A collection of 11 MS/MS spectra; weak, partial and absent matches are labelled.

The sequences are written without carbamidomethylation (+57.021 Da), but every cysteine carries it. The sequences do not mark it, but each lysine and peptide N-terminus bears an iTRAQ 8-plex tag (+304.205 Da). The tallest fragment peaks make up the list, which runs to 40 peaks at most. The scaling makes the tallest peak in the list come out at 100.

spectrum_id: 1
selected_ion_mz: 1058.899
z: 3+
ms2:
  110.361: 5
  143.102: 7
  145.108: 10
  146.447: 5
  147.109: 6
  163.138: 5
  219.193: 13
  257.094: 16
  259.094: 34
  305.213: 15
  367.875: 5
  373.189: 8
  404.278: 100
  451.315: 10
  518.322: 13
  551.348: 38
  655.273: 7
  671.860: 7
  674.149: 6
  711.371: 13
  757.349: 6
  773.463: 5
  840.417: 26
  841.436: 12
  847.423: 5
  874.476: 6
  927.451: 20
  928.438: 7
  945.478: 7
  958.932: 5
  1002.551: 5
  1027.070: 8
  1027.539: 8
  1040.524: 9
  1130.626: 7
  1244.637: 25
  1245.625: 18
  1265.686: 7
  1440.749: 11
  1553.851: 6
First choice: unassigned

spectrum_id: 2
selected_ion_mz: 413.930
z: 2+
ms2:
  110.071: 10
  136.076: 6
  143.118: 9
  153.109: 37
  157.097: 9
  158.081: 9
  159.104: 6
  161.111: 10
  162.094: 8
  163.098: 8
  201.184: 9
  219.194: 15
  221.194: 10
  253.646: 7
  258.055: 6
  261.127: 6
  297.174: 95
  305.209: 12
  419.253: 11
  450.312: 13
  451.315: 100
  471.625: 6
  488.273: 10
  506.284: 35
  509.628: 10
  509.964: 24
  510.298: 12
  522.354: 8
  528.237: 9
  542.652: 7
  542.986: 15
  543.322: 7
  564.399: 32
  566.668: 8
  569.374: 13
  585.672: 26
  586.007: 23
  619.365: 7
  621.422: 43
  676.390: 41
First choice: unassigned

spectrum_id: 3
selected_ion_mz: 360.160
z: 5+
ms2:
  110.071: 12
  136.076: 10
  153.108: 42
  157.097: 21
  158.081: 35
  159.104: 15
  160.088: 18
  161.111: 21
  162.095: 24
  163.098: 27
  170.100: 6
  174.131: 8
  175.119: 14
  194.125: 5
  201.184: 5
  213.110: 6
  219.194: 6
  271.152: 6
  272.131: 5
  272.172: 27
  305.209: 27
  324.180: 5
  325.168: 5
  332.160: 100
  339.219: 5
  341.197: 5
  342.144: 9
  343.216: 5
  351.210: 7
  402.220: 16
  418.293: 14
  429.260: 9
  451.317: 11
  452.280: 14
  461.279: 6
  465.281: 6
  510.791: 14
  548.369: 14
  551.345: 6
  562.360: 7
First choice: no reliable match

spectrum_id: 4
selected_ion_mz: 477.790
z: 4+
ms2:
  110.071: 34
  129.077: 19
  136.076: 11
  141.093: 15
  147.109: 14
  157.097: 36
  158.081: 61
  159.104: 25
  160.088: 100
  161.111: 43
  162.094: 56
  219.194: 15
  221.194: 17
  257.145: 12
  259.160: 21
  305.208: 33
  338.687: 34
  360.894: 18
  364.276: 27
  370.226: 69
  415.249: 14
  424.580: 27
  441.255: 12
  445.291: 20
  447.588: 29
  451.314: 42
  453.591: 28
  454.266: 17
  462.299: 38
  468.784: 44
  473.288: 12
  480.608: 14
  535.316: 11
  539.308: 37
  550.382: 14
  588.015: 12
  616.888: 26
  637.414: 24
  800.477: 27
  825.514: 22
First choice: AYHKYSVK 90%
From protein: 60S ribosomal protein L8 (PTTT1_LOCUS7106, A0A8J9X1P9)
Interpreted peaks: 110.071 (Imm-H), 136.076 (Imm-Y), 305.208 (cleaved tag), 338.687 (b3^2), 370.226 (b4^3), 424.580 (b5^3), 451.314 (y1), 453.591 (b6^3), 473.288 (parent-H2O^4), 539.308 (b2), 550.382 (y2), 616.888 (y5^2), 637.414 (y3), 800.477 (y4)

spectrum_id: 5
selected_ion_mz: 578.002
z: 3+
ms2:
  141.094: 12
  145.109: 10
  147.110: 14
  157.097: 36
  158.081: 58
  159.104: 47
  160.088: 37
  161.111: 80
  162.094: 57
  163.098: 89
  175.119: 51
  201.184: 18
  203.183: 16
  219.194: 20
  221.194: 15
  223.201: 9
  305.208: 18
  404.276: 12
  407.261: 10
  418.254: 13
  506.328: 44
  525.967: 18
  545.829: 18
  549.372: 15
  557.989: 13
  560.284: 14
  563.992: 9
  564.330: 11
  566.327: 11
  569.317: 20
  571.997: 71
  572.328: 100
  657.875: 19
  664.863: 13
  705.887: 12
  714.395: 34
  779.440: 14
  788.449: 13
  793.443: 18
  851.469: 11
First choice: not identified

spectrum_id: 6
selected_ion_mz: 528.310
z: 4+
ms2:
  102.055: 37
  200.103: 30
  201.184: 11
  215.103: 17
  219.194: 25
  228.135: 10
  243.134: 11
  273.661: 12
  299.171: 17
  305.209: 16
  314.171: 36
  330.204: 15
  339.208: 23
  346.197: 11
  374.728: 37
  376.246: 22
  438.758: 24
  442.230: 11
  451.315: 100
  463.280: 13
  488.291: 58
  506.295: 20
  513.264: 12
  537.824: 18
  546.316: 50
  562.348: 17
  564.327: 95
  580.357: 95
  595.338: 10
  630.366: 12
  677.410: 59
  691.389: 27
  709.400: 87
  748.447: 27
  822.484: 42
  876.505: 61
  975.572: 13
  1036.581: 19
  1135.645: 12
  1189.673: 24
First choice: ASTIAQVVNVLEEK as its M+1 isotope 90%
Interpreted peaks: 102.055 (Imm-E), 200.103 (AQ internal), 228.135 (QV internal), 243.134 (LE internal), 299.171 (AQV internal), 305.209 (cleaved tag), 346.197 (y3-H2O^2), 376.246 (b1), 451.315 (y1), 463.280 (b2), 546.316 (b3-H2O), 562.348 (y2-H2O), 564.327 (b3), 580.357 (y2), 677.410 (b4), 691.389 (y3-H2O), 709.400 (y3), 748.447 (b5), 822.484 (y4), 876.505 (b6), 975.572 (b7)

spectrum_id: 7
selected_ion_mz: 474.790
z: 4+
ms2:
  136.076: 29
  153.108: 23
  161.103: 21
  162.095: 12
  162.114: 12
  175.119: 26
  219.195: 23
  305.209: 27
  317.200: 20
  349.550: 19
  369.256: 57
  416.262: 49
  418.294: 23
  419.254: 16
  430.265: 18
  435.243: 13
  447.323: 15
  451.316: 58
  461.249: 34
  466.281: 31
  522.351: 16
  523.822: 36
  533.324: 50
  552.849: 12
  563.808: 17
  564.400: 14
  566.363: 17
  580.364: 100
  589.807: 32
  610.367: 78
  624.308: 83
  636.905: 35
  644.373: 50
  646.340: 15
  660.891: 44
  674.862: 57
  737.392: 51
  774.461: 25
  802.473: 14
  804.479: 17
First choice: KPDPLIYNTAR 60%
Interpreted peaks: 136.076 (Imm-Y), 175.119 (y1), 305.209 (cleaved tag), 369.256 (b1^2), 461.249 (y4), 523.822 (b4^2), 580.364 (b5^2), 624.308 (y5), 636.905 (b6^2), 737.392 (y6)

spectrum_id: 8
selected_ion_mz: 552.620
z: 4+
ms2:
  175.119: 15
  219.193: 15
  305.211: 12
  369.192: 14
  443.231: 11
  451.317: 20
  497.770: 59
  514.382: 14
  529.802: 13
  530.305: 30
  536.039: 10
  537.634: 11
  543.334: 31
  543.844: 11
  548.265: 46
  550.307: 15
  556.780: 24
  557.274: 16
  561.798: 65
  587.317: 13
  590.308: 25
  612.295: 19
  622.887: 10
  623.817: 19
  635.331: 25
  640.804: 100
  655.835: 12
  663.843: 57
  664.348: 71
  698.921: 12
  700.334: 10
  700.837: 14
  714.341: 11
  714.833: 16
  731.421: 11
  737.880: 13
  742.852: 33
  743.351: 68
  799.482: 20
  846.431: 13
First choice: no reliable match

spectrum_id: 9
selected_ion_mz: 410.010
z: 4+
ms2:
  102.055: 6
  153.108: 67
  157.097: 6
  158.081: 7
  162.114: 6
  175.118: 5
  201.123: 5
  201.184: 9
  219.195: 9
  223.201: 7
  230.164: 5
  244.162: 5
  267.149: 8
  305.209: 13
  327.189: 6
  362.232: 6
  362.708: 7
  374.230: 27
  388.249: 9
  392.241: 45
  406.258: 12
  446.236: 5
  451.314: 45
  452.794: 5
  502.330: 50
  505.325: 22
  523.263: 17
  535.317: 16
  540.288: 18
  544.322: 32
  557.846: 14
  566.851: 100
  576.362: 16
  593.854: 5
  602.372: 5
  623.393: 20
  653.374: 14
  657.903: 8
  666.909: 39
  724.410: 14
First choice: SLPIVSSPTK 25%
Interpreted peaks: 305.209 (cleaved tag), 392.241 (b1), 451.314 (y1), 505.325 (b2), 557.846 (y8-H2O^2), 566.851 (y8^2), 602.372 (b3), 623.393 (y9^2)

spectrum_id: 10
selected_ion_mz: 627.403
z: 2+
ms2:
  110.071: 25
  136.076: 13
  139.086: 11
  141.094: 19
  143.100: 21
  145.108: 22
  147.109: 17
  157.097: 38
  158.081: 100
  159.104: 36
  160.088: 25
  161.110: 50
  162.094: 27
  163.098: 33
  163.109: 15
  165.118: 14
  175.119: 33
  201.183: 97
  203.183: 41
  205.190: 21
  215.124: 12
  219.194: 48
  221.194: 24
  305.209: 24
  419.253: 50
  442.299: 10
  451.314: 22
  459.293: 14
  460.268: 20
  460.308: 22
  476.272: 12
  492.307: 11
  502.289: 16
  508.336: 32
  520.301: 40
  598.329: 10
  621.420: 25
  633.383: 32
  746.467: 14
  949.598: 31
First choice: unknown

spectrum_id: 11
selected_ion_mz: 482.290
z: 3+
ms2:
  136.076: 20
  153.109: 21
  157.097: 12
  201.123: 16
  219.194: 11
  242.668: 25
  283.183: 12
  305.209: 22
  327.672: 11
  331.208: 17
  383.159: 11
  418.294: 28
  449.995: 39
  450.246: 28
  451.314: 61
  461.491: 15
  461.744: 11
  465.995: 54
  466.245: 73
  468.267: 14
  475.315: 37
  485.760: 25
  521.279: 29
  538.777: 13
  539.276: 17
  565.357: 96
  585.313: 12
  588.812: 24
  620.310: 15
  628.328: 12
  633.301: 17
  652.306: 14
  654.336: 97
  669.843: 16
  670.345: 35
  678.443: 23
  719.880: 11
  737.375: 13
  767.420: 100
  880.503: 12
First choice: AYDIINK 60%
Interpreted peaks: 136.076 (Imm-Y), 283.183 (y2^2), 305.209 (cleaved tag), 331.208 (y3-NH3^2), 451.314 (y1), 565.357 (y2), 654.336 (b3), 678.443 (y3), 767.420 (b4), 880.503 (b5)

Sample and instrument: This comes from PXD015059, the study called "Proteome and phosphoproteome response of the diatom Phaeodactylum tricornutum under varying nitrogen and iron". The sample is from Phaeodactylum tricornutum. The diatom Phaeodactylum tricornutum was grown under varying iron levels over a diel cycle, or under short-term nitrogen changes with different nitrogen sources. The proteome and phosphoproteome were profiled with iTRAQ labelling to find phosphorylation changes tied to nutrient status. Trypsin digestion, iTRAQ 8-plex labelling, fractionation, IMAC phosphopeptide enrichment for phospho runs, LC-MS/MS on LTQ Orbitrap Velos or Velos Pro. Digestion enzyme: trypsin. Source instrument: LTQ Orbitrap Velos.